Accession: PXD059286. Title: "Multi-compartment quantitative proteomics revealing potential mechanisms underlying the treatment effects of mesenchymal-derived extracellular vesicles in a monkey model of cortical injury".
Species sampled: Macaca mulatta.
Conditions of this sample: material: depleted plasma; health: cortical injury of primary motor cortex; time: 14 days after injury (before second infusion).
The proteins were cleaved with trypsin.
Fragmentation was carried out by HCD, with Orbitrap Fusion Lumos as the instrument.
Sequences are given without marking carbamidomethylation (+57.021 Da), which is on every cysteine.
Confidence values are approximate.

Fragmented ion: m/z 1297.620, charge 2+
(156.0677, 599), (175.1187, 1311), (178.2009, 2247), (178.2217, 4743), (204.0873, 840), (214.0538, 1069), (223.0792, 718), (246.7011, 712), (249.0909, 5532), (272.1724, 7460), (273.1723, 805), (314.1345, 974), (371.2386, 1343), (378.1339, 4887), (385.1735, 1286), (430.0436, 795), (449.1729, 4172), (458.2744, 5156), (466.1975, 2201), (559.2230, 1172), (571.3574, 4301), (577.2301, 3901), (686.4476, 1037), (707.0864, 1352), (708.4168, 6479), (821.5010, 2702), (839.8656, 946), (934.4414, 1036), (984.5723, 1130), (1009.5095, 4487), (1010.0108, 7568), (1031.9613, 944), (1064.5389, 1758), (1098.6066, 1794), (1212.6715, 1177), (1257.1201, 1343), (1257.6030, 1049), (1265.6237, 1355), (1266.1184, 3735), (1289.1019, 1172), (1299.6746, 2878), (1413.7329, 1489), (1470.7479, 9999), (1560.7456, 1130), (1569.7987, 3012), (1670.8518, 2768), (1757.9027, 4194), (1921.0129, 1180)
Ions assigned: 175.1187 (y1), 272.1724 (y2), 371.2386 (y3), 458.2744 (y4), 571.3574 (y5), 708.4168 (y6), 821.5010 (y7), 984.5723 (y8), 1098.6066 (y9), 1299.6746 (y11), 1413.7329 (y12), 1470.7479 (y13), 1569.7987 (y14), 1670.8518 (y15), 1757.9027 (y16), 1009.5095 (y18^2), 249.0909 (b2), 378.1339 (b3), 449.1729 (b4), 577.2301 (b5), 1064.5389 (y19-H2O^2), 314.1345 (b3-CH4SO), 385.1735 (b4-CH4SO), 559.2230 (b5-H2O), 1265.6237 (prec-CH4SO^2), 1289.1019 (prec-NH3^2), 1010.0108 (y18^2 M+1), 1266.1184 (prec-CH4SO^2 M+1)
Best hit: TM(+15.99)EAQPYSTVGNSNNYLHLSVPR [secure]
Molecular formula: C111H172N32O38S | Share of listed intensity explained: 79% | Cleavages seen: 19 of 22 | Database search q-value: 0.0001 | Order not fixed by the main ion series: T1-M2, P6-Y7, S13-N14